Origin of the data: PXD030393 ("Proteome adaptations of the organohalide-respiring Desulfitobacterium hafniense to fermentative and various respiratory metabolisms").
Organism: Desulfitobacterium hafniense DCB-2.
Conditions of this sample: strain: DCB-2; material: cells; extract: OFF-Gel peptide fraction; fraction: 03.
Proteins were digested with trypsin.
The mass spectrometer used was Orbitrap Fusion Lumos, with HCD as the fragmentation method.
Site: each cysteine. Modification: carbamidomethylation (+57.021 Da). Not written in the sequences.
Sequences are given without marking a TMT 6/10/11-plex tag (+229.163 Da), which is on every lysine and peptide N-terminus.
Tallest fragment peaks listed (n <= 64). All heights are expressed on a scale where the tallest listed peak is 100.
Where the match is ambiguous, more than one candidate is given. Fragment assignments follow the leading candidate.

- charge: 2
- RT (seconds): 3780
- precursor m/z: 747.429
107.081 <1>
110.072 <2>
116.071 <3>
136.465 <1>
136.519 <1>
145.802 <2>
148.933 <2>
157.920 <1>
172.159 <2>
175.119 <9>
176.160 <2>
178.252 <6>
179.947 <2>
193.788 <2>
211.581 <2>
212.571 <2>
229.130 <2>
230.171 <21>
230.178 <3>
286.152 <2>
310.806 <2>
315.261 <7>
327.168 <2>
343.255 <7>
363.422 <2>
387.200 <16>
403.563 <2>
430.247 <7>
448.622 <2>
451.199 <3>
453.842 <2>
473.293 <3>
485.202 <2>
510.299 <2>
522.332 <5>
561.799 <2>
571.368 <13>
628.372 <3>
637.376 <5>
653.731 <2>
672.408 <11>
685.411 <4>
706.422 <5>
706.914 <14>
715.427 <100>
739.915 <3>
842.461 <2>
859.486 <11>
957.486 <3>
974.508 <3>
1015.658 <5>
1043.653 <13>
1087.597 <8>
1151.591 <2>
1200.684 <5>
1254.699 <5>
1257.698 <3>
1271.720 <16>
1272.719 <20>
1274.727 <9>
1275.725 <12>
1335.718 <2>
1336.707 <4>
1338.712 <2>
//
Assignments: y1 = 175.12, y3 = 451.20, y7 = 1151.59, b1 = 343.26, b3 = 571.37, b5 = 1043.65, b5^2 = 522.33, y2-H2O = 286.15, y3-CH4SO = 387.20, y5-CH4SO = 859.49, y6-CH4SO = 974.51, y7-CH4SO = 1087.60, a1 = 315.26, a5 = 1015.66, precursor-CH4SO^2 = 715.43, tag ion = 230.17
Match: IIDKDM[Oxidation]ER 90%
PTMs: oxidation on M6
Chemical formula: C58[13C]8H114N14[15N]2O20S
Theoretical neutral mass: 1492.8325 Da
Backbone bonds with an ion: 4 of 7
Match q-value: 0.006
Observed mass: 1492.843 Da
Residues whose order the peaks leave open: I2-D3, K4-D5, M6-E7